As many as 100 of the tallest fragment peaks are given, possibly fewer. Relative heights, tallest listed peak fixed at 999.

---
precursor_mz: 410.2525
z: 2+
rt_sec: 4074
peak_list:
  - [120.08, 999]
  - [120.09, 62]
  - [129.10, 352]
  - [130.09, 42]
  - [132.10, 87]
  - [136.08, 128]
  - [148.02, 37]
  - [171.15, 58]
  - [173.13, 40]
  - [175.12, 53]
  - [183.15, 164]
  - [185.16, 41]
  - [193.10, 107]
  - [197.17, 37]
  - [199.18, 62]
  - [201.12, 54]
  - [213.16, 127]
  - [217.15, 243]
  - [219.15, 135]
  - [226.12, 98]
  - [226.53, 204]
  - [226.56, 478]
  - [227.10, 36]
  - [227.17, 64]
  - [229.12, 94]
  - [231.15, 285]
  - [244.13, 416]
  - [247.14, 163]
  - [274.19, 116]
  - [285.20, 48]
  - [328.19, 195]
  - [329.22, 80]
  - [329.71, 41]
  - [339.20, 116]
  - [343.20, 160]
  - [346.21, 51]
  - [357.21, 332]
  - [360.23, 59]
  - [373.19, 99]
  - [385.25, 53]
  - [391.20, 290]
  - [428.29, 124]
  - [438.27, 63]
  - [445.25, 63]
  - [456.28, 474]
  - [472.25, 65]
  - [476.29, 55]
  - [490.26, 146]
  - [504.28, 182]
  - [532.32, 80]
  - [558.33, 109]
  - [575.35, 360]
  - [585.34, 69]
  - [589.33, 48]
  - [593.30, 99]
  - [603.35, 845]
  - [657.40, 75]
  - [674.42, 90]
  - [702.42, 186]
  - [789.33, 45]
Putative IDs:
#1 KDIVFVV [highly likely]
PTMs: none | Elemental formula: C40H66N8O10 | Mass error: +0.3 ppm | Explained intensity: 59% | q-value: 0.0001 | Species: Fervidobacterium pennivorans | Measured neutral mass: 818.490 Da | Order taken from the database: K1-D2
Peak annotations: imm F 120.08, int IV-CO 185.16, int DI-CO 201.12, int IV 213.16, y2 217.15, int VF-CO 219.15, b2-H2O 226.12, b2-NH3 227.10, int DI 229.12, b2 244.13, int VF 247.14, int DIV 328.19, a3 329.22, b3-H2O 339.20, b6-NH3++ 343.20, y3-H2O 346.21, b3 357.21, int IVF 360.23, a4 428.29, b4-H2O 438.27, b4 456.28, a5 575.35, b5-H2O 585.34, b5 603.35, a6 674.42, b6 702.42

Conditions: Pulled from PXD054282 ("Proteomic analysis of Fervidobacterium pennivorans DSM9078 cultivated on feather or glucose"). Sample: Fervidobacterium pennivorans DSM 9078. Conditions of this sample: strain: DSM 9078; genome: CP003260. Proteolysis: trypsin. Instrument: Orbitrap Exploris 480.